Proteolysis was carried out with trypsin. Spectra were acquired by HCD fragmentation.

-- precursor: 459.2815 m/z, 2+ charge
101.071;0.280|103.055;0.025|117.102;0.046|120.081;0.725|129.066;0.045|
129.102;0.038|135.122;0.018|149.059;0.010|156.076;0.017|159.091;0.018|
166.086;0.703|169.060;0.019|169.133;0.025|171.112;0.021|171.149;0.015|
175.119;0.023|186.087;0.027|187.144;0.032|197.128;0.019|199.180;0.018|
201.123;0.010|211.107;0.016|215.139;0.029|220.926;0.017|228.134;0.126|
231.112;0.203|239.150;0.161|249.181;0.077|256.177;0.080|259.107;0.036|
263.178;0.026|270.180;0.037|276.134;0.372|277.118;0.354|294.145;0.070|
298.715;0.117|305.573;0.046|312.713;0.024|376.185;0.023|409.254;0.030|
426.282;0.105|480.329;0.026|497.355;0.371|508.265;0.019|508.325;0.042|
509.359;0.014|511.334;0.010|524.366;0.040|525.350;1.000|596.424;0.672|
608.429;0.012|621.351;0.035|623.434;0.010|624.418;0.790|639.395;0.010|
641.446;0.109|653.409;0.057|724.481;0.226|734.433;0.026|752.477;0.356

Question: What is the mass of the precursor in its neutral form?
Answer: Taking the proton mass 1.00728 off the m/z and then multiplying by 2 gives 916.548 Da.

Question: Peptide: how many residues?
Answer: Peptide length = 8 residues.

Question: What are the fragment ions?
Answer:
ion	m/z
y1	166.086
y2	294.145
b2	256.177
b4	426.282
b5	525.350
b5 2+	263.178
b6	624.418
b6 2+	312.713
b7	752.477
y2-H2O	276.134
y2-NH3	277.118
y3-NH3	376.185
b2-NH3	239.150
b4-NH3	409.254
b5-NH3	508.325
a5	497.355
a6	596.424
a7	724.481
internal-IG	171.112
internal-VQ	228.134
internal-IGV	270.180
imm Q	101.071
imm F	120.081

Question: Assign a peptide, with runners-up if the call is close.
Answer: VRIGVVQF
Assignment confidence: very strong, 98%